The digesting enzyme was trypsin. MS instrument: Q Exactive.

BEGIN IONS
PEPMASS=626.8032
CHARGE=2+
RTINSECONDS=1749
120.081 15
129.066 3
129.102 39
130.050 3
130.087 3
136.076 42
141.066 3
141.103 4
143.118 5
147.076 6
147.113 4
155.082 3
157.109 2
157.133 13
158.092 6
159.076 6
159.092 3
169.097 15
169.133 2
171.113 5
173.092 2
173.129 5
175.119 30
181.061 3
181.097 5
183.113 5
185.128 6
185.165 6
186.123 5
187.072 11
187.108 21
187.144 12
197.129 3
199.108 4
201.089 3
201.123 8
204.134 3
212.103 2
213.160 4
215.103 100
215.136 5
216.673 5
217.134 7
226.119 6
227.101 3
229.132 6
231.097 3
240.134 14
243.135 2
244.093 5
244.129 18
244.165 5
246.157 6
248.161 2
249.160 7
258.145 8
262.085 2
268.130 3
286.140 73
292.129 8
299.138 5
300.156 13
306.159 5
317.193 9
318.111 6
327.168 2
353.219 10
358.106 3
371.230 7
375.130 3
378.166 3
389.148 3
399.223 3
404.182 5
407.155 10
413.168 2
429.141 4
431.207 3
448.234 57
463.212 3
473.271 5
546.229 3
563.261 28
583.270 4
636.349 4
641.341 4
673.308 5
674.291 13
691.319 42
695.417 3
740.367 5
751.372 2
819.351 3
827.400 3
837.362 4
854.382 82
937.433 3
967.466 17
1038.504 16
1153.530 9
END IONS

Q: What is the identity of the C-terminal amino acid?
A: That is arginine (R).

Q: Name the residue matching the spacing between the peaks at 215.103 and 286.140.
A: A gap of 71.037 fits alanine (A), residue mass 71.037.

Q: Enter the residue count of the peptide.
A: 11 amino acid residues.

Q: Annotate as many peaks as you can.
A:
mz,ion
175.119,y1 +R
246.157,y2 +A
317.193,y3 +A
448.234,y4 +M
563.261,y5 +D
691.319,y6 +Q
854.382,y7 +Y
967.466,y8 +L
1038.504,y9 +A
1153.530,y10 +D
215.103,b2 +VD
286.140,b3 +A
399.223,b4 +L
157.109,y1-H2O
158.092,y1-NH3
229.132,y2-NH3
431.207,y4-NH3
546.229,y5-NH3
674.291,y6-NH3
837.362,y7-NH3
268.130,b3-H2O
187.108,a2
258.145,a3
371.230,a4
157.133,int(AL-CO)
159.076,int(DA-CO)
185.128,int(AL)
187.072,int(DA)
244.093,int(QD)
292.129,int(YQ)
300.156,int(DAL)
318.111,int(DMA)
389.148,int(DMAA)
407.155,int(YQD)
136.076,imm Y

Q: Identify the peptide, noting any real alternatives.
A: VDALYQDMAAR, probability 0.99

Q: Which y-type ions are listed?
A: y1, y2, y3, y4, y5, y6, y7, y8, y9 and y10.

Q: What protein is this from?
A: 60S ribosomal protein L20 (AA0117_g11984, A0A4Q4N0L4, Alternaria alternata), residues 113 to 123 (other genes whose proteins hold it: 1).

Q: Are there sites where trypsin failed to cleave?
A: None.

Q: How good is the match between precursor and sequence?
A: Error in ppm: +0.1 (calculated m/z 626.8032).